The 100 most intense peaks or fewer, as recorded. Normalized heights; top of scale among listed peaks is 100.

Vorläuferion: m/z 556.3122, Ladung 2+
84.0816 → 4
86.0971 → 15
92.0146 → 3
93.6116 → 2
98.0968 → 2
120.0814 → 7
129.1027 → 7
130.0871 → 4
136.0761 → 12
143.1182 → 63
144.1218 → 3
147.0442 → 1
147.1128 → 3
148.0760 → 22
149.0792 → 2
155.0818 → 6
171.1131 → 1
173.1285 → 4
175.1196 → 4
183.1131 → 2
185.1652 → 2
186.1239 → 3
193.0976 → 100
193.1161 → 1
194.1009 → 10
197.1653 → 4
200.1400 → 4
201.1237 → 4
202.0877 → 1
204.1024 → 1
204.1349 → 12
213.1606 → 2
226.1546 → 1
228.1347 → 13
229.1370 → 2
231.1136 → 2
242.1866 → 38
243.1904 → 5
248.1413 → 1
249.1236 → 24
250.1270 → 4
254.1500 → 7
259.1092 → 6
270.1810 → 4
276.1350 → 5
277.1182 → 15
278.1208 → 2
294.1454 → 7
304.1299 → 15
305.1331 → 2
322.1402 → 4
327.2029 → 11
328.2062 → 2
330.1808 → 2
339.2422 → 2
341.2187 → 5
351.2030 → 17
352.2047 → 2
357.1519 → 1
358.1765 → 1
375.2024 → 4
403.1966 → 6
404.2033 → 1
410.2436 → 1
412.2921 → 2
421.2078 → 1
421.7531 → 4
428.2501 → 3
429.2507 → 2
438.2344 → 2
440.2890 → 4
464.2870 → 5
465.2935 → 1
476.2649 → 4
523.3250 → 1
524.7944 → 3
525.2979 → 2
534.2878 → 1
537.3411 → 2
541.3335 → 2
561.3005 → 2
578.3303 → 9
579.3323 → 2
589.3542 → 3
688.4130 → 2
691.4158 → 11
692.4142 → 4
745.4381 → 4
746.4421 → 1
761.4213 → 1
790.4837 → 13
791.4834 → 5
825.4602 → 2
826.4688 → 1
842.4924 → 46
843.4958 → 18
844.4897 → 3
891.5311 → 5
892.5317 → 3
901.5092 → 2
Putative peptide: (cam)-YTVINLFGK [probable]
Modifications: carbamidomethylation on the N-terminus
Explained intensity: 46%
Bonds covered: 8 of 8
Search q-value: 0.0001
Measured neutral mass: 1110.610 Da
Order not fixed by the main ion series: none
Peaks accounted for: a1 = 193.10; y3 = 351.20; b2-18 = 304.13; Imm-L/I = 86.10; y7 = 790.48; Imm-Y = 136.08; y2 = 204.13; int VIN = 327.20; y6 = 691.42; a1 iso1 = 194.10; y5 = 578.33; a2 = 294.15; Imm-F = 120.08; y1-18 = 129.10; b3-18 = 403.20; y7 iso1 = 791.48; int INL = 341.22; y4 = 464.29; y8 = 891.53; b2 = 322.14; int VINL = 440.29; int NLF = 375.20; y6 iso1 = 692.41; Imm-K-17 = 84.08; y1-17 = 130.09; y1 = 147.11; y8 iso1 = 892.53; y2-18 = 186.12; int TVIN = 428.25; y3 iso1 = 352.20; b2-18 iso1 = 305.13; y5 iso1 = 579.33; y5-17 = 561.30; int VIN iso1 = 328.21; b6 = 761.42; b4 = 534.29; y4 iso1 = 465.29; b3-18 iso1 = 404.20; b3 = 421.21

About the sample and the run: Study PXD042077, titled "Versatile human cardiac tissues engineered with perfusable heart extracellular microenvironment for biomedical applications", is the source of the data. The sample under study is from Sus scrofa domesticus. Recorded for this sample: material: decellularized heart extracellular matrix hydrogel. Proteolysis was carried out with trypsin. Instrument: Q Exactive HF, HCD.